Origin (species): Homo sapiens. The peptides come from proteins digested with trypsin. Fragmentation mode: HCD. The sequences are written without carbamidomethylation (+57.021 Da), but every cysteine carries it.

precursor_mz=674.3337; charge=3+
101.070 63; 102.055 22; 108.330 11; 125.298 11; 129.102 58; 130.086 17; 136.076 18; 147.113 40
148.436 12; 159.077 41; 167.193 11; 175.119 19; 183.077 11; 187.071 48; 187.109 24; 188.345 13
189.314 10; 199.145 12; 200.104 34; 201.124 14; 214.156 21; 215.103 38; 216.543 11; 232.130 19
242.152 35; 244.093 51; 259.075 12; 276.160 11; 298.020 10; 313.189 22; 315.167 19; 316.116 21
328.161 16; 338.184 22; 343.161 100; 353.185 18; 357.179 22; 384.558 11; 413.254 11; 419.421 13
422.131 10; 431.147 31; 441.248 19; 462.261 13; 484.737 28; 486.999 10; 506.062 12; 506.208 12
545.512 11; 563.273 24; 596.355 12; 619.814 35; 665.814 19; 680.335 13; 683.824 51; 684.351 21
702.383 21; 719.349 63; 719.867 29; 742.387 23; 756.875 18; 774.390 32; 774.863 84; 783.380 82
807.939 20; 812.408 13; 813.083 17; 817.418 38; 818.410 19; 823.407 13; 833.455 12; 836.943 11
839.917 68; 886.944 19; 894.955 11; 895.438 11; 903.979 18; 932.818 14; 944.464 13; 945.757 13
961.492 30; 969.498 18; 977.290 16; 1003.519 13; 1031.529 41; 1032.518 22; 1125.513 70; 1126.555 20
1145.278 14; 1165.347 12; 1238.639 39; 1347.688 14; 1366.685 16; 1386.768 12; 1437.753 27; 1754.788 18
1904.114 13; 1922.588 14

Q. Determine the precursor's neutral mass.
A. 2019.979 Da, which is the difference m/z − 1.00728 multiplied by 3.

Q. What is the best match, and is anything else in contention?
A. VDQLQAQLSTQEKEM(ox)EK
Conf.: confident

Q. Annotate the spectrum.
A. imm(Q) (101.070) | imm(E) (102.055) | y1-H2O (129.102) | y1-NH3 (130.086) | y1 (147.113) | a2 (187.109) | b2 (215.103) | y2 (276.160) | int LQA (313.189) | a3 (315.167) | int QAQ (328.161) | b3 (343.161) | int DQL (357.179) | int QLQA (441.248) | y5 (680.335) | y11 2+ (683.824) | y12 2+ (719.349) | y13-NH3 2+ (774.863) | y13 2+ (783.380) | y14 2+ (839.917) | y15-H2O 2+ (894.955) | y15-NH3 2+ (895.438) | y9 (1125.513)

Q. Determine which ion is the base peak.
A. mz=343.161; ion=b3; description=the first 3 residues (VDQ), charge 1+

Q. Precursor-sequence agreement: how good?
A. Against the calculated m/z of 674.3334, the error is +0.5 ppm.

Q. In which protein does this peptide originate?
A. Calcium-binding and coiled-coil domain-containing protein 2 (CALCOCO2, Q13137), residues 230 to 246.

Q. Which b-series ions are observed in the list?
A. b2 and b3.